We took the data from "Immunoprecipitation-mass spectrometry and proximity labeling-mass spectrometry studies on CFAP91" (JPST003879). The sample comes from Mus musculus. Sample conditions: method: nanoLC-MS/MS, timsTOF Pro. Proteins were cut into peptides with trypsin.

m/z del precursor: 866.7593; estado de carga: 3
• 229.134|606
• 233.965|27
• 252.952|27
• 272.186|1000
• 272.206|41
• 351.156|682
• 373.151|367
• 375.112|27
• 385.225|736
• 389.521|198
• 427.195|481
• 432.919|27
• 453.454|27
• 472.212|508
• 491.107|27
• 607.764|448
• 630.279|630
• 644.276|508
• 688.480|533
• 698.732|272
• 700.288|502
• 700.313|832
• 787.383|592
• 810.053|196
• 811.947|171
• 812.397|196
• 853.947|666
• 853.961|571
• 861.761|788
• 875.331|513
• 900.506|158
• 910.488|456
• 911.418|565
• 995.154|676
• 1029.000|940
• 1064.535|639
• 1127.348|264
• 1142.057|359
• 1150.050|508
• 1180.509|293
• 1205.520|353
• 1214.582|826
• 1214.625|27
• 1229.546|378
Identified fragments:
472.212	b4
630.279	b6
700.313	b12²⁺
853.961	y15²⁺
900.506	y8
1150.050	y21²⁺
1214.582	y22²⁺
Top candidate: (+57.02)-LEGDASDFHEQIADLQAQIAELK
Chance of being right: 40%
Other contenders: something else - 60%
Precursor neutral mass: 2597.256 Da